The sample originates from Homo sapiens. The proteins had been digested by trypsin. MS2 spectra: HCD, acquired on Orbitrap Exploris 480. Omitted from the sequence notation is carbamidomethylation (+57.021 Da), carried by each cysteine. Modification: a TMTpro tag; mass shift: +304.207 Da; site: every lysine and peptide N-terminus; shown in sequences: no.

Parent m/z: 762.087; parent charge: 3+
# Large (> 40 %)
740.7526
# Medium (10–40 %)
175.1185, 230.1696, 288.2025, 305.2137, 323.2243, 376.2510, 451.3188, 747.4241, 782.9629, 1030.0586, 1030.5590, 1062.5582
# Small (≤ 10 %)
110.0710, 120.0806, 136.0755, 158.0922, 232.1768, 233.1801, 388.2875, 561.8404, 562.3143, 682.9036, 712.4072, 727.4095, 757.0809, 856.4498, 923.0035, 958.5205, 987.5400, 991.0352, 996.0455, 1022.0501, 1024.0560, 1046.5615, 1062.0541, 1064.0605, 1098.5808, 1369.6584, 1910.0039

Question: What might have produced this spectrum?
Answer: AGEAGKLEEVM[+15.9949]QELR 99%

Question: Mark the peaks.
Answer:
175.1185,y1
288.2025,y2
376.2510,b1
562.3143,b3
561.8404,b6^2+
682.9036,b8^2+
747.4241,b9^2+
158.0922,y1-NH3
727.4095,y6-CH4SO
856.4498,y7-CH4SO
1098.5808,y9-CH4SO
1046.5615,b14-H2O^2+
740.7526,parent-CH4SO^3+
305.2137,tag ion

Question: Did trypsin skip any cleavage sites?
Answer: After K6; 1 in total.

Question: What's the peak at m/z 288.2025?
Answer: m/z 288.2025 corresponds to y2, i.e. the last 2 residues (LR), charge 1+.